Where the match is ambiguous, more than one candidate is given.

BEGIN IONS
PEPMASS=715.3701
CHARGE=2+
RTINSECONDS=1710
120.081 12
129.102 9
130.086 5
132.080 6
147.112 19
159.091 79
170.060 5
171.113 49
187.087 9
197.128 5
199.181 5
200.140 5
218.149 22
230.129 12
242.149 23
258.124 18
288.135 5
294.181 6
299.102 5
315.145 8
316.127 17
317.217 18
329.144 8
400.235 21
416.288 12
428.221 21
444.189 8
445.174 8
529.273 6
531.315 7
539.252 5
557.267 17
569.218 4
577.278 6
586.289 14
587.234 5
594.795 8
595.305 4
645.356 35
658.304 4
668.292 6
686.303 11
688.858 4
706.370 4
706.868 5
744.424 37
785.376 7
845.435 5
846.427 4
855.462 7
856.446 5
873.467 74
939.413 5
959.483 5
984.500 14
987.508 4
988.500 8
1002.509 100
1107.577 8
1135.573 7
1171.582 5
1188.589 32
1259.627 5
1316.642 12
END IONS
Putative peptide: LGAWEEVNDVVAK - 0.99
PTMs: none; Molecular formula: C64H100N16O21; Theoretical neutral mass: 1428.7249 Da; Error: +0.5 ppm; Intensity explained: 79%; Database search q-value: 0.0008; Measured neutral mass: 1428.726 Da; Residues the ladder does not order: none
Matched peaks: y9 1002.509, Imm-W 159.091, y8 873.467, b2 171.113, y7 744.424, y6 645.356, y10 1188.589, b3 242.149, y2 218.149, y1 147.112, internal-AW 258.124, y3 317.217, b5 557.267, internal-WE 316.127, y9-H2O 984.500, y10-NH3^2 586.289, y12 1316.642, internal-AW-CO 230.129, y4 416.288, b6 686.303, y1-H2O 129.102, y10^2 594.795, internal-GAW 315.145, internal-GAWE 444.189, internal-VND 329.144, y8-H2O 855.462, b7 785.376, y5 531.315, a5 529.273, b5-H2O 539.252, y2-H2O 200.140, y11 1259.627, y1-NH3 130.086, precursor-H2O^2 isotope 706.868, y8-NH3 856.446, internal-WE-CO 288.135, precursor-H2O^2 706.370

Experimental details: This one is from Eubacterium maltosivorans. The sample: material: cells; medium: basal medium with 2.5 g/L peptone and 2.5 g/L yeast extract; treatment: choline; dose: 20 mM; time: late exponential phase. Enzymatic digestion was performed using trypsin. Setup: Orbitrap Exploris 480, HCD.